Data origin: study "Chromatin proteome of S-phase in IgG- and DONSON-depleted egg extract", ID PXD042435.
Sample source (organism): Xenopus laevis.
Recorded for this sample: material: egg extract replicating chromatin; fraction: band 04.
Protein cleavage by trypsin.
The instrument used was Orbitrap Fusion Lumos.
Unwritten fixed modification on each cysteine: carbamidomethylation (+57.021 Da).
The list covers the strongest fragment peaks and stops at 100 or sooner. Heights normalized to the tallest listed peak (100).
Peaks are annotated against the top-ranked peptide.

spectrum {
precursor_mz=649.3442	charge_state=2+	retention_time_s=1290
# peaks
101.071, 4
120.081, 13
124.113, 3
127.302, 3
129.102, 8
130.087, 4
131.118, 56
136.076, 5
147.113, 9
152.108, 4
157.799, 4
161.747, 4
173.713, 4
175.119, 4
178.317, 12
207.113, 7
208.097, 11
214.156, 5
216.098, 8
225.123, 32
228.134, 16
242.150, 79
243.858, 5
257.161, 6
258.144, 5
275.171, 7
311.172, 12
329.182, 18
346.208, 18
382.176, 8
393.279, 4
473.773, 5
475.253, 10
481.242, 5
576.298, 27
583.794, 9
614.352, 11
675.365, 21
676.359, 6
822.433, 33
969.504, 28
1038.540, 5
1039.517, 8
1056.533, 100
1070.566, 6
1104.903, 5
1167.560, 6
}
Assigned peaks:
- 101.071: immonium Q
- 120.081: immonium F
- 129.102: y_1-H2O
- 130.087: y_1-NH3
- 147.113: y_1
- 214.156: a_2
- 216.098: int QS
- 225.123: b_2-NH3
- 242.150: b_2
- 257.161: y_2-H2O
- 258.144: y_2-NH3
- 275.171: y_2
- 311.172: b_3-H2O
- 329.182: b_3
- 346.208: y_3
- 382.176: int SFF
- 475.253: y_4
- 481.242: int SFFV
- 576.298: y_5
- 583.794: y_10-H2O²⁺
- 675.365: y_6
- 822.433: y_7
- 969.504: y_8
- 1039.517: y_9-NH3
- 1056.533: y_9
- 1167.560: y_10-NH3
Top hit: LQSFFVTEAQK
Match confidence: 99%
Also possible: none found
PTMs: none
Chemical formula: C60H92N14O18
Backbone bonds with an ion: 9 of 10
Protein: Bromodomain adjacent to zinc finger domain protein 1A (baz1a.L, A0A1L8FAQ0)
Organism: Xenopus laevis
Order not shown by the fragments: L1-Q2